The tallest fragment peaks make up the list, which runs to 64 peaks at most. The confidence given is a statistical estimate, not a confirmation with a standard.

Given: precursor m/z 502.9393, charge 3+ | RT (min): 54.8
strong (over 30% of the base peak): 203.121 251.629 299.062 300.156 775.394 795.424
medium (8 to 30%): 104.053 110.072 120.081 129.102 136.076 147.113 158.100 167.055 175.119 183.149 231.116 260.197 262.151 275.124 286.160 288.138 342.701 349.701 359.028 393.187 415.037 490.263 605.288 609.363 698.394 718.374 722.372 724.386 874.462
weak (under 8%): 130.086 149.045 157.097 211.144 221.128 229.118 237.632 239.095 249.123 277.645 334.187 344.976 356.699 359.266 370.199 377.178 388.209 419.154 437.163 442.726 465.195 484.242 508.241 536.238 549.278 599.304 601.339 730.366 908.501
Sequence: HHLNPLADSYVLK
P(correct): 99%
Modifications: none
Error: -2.0 ppm
Intensity explained: 34%
Bonds covered: 10 of 12
Protein match: AT-rich interactive domain-containing protein 5B (ARID5B, Q14865)
Residues whose order the peaks leave open: S9-Y10
Fragment ions:
* 110.072 = imm. H
* 129.102 = y1-H2O
* 130.086 = y1-NH3
* 136.076 = imm. Y
* 147.113 = y1
* 251.629 = b4²⁺
* 260.197 = y2
* 275.124 = b2
* 300.156 = b5²⁺
* 356.699 = b6²⁺
* 359.266 = y3
* 370.199 = b3-H2O
* 388.209 = b3
* 437.163 = ADSY internal
* 465.195 = DSYV internal
* 484.242 = b4-H2O
* 599.304 = b5
* 609.363 = y5
* 724.386 = y6
* 795.424 = y7
* 908.501 = y8

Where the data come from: Sample from Homo sapiens. The sample: strain: U2OS; extract: His10-SUMO-2 conjugate purification (denaturing). The enzyme used for digestion was trypsin. MS/MS fragmentation: HCD.